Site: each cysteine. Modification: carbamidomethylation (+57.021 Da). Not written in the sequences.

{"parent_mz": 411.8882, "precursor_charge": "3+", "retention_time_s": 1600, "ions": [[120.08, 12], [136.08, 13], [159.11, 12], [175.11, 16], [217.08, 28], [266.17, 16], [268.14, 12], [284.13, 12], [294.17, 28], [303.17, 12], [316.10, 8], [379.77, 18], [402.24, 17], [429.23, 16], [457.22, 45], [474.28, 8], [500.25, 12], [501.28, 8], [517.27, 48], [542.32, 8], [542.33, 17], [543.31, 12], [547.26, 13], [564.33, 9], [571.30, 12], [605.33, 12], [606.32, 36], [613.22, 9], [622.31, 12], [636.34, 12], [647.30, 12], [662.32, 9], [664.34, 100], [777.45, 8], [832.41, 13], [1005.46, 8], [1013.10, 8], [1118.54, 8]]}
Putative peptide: RHYLFDVQR
Certainty: 99%
Modified residues: none
Calculated monoisotopic mass: 1232.6414 Da
Precursor error: +1.1 ppm
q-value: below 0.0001
From protein: ATP synthase peripheral stalk subunit b, mitochondrial (Atp5pb, Q9CQQ7)
Protein positions: 163-171
Species: Mus musculus
Order not shown by the fragments: R1-H2, V7-R9
Fragment assignments: y3 +VQR = 402.24; y4 +D = 517.27; y5 +F = 664.34; b2 +RH = 294.17; b3 +Y = 457.22; b6 +LFD = 832.41; y4-NH3 = 500.25; a2 = 266.17; a3 = 429.23

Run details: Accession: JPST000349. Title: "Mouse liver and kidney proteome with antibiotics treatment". The sample originates from Mus musculus. The protein sample was treated with trypsin for digestion. Mass spectrometer used: TripleTOF 5600.